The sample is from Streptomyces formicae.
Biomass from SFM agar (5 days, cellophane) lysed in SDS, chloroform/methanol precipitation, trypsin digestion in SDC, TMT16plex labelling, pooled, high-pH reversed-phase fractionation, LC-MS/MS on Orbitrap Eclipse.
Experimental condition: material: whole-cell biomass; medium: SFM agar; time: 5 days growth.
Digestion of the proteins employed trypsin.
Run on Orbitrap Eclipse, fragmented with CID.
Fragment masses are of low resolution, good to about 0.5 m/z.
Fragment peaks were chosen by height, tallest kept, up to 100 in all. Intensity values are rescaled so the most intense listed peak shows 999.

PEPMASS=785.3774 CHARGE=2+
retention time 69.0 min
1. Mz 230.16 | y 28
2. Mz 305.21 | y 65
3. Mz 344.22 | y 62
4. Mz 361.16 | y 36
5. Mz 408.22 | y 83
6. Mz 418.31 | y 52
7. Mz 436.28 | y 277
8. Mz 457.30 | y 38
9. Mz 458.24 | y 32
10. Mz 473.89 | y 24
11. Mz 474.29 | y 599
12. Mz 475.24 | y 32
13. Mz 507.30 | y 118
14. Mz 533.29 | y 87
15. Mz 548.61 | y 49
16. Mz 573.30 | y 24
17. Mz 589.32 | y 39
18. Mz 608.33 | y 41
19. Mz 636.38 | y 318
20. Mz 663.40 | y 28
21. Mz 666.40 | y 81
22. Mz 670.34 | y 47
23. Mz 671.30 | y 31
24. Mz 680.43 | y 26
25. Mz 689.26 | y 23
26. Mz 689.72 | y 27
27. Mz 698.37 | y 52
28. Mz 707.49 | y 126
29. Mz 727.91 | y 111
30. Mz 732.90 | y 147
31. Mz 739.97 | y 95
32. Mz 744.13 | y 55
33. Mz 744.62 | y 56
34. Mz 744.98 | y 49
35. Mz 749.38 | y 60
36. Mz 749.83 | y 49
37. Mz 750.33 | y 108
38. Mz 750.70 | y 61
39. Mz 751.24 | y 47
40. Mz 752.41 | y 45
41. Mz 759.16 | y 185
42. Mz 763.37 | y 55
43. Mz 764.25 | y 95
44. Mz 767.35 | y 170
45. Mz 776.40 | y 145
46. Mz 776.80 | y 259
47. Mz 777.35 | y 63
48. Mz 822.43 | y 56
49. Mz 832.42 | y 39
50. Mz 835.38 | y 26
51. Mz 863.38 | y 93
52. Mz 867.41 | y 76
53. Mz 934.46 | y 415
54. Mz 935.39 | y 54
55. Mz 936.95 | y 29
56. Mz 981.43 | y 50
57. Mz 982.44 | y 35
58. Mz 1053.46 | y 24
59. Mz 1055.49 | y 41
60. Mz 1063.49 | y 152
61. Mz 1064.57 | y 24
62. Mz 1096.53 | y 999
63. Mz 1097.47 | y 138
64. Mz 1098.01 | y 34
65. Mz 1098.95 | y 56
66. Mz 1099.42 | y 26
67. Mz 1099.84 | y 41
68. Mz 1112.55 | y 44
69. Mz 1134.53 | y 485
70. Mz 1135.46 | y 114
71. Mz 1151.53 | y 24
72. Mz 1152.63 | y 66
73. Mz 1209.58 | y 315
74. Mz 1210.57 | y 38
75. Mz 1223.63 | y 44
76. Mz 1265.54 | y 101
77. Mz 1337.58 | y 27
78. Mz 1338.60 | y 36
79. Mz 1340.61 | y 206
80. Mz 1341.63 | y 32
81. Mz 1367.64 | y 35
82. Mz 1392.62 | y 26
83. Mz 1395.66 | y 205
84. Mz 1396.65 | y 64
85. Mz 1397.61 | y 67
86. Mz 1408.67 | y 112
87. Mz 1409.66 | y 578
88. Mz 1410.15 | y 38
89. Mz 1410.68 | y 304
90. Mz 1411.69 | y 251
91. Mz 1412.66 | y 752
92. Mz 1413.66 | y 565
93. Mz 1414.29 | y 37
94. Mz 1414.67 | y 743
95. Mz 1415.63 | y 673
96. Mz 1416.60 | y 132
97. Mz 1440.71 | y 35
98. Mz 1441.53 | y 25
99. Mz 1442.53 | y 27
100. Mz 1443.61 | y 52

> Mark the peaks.
y2 361.16
y3 474.29
y4 589.32
y6 863.38
y7 934.46
y8 1063.49
y9 1134.53
b1 436.28
b2 507.30
b3 636.38
b4 707.49
b5 867.41
b6 981.43
b7 1096.53
b8 1209.58
b9 1395.66
y2-NH3 344.22
y3-NH3 457.30
a1 408.22
a3 608.33
a9 1367.64
precursor-H2O++ 776.40
y3 isotope 475.24
y7 isotope 935.39
b6 isotope 982.44
y8 isotope 1064.57
b7 isotope 1097.47
y9 isotope 1135.46
b8 isotope 1210.57
b9 isotope 1396.65

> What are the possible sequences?
1. [TMTpro]-MAEAC[Carbamidomethyl]NDLWR [near certain]

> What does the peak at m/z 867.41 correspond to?
For m/z 867.41, the assignment is b5: the first 5 residues (MAEAC), charge 1+.

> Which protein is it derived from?
DUF3830 domain-containing protein (KY5_2971c, A0A291Q8F8), residues 144 to 153.